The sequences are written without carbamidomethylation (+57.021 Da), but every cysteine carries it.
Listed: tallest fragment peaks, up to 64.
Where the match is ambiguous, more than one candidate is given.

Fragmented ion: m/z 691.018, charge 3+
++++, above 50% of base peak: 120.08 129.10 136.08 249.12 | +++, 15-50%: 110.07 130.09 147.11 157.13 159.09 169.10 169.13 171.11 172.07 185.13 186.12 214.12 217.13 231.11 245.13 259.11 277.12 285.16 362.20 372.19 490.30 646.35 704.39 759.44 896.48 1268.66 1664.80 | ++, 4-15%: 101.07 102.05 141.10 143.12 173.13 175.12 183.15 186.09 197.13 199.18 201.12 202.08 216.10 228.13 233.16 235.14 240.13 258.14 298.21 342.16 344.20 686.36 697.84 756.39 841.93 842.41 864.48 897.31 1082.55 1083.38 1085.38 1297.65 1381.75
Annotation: 147.11 y1; 362.20 y3; 646.35 y6; 759.44 y7; 896.48 y8; 1082.55 y9; 1297.65 y11; 277.12 b2; 129.10 y1-H2O; 130.09 y1-NH3; 258.14 y2-NH3; 344.20 y3-H2O; 697.84 y12-NH3²⁺; 1664.80 y15-NH3; 259.11 b2-H2O; 372.19 b3-H2O; 102.05 a1; 249.12 a2; 143.12 LG-CO internal; 171.11 LG internal; 172.07 GN internal; 173.13 LS-CO internal; 186.12 NV-CO internal; 201.12 LS internal; 202.08 NS internal; 214.12 NV internal; 216.10 SQ internal; 228.13 IN internal; 285.16 LGN internal; 101.07 immonium Q; 110.07 immonium H; 120.08 immonium F; 159.09 immonium W
Leading candidate: EFLGNVNSQWHINGLSQK (90%)
Modifications: none
Molecular formula: C92H139N27O28
Matched intensity: 61%
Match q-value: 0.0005
Residues the ladder does not order: E1-F2, L3-N7, S8-Q9, N13-L15, S16-Q17

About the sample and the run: The protease used was trypsin. The instrument was Q Exactive. Where isotope peaks gave a fragment's charge, it was converted to its singly charged m/z.